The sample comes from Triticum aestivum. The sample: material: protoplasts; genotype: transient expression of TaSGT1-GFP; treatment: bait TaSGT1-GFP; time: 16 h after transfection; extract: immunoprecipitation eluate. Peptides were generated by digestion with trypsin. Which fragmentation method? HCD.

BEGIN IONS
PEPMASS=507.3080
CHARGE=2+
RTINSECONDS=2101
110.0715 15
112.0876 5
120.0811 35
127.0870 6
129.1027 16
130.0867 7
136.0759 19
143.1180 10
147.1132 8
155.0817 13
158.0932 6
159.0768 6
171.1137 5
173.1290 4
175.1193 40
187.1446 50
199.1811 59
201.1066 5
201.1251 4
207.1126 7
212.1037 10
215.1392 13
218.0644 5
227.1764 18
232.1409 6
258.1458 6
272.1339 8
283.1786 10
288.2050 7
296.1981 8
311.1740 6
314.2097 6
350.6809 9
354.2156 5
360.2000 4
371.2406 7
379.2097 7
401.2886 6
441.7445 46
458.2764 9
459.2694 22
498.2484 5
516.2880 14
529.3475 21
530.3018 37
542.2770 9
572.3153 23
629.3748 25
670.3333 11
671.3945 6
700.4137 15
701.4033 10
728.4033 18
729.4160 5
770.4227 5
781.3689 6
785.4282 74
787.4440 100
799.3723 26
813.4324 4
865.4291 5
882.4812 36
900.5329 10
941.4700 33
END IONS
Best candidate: LLSAVAGLNR
Match confidence: almost certain
Mods: none
Matched intensity: 36%
Backbone bonds with an ion: 7 of 9
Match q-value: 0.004
Stretches of unproven order: G7-N9
Peak identities: 175.1193 y1+; 459.2694 y4+; 530.3018 y5+; 629.3748 y6+; 700.4137 y7+; 787.4440 y8+; 900.5329 y9+; 227.1764 b2+; 314.2097 b3+; 158.0932 y1-NH3+; 272.1339 y2-NH3+; 770.4227 y8-NH3+; 296.1981 b3-H2O+; 199.1811 a2+; 258.1458 int SAV; 112.0876 Imm-R-NH3